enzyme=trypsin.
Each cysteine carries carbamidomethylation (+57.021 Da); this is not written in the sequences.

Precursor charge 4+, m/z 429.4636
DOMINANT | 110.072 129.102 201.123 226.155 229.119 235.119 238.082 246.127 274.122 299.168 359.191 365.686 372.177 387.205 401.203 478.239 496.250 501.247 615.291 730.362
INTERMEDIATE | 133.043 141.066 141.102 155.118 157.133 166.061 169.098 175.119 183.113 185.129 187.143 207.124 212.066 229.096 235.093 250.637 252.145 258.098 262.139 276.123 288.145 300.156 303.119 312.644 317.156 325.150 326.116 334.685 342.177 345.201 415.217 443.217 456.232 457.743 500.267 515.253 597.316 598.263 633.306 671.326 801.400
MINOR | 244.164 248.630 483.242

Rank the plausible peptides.
CLLNNADLAPHHPKD
Assignment confidence: confident
Other candidates: -

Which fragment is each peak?
ion	m/z
immonium H	110.072
a1	133.043
int. AP-CO	141.102
int. LA-CO	157.133
int. AP	169.098
int. LA	185.129
int. DL-CO	201.123
int. PH-CO	207.124
int. PK	226.155
int. DL	229.119
int. PH	235.119
a2	246.127
y4²⁺	248.630
y2	262.139
b2	274.122
int. ADL	300.156
y5²⁺	317.156
int. LNN	342.177
y3	359.191
y6²⁺	365.686
int. PHH	372.177
b3	387.205
y7²⁺	401.203
int. APHH	443.217
y8²⁺	457.743
y4-H2O	478.239
b4-H2O	483.242
y4	496.250
b4	501.247
y9²⁺	515.253
b5-NH3	598.263
b5	615.291
y5	633.306
y6	730.362
y7	801.400

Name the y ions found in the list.
y2, y3, y4, y5, y6, y7, y8 and y9.

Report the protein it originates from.
Receptor-type tyrosine-protein phosphatase S (Ptprs, B0V2N1, Mus musculus), residues 1298 to 1312; it is shared, with other genes numbering 3.

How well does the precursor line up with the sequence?
Using the theoretical m/z of 429.4637, one obtains an error of -0.2 ppm.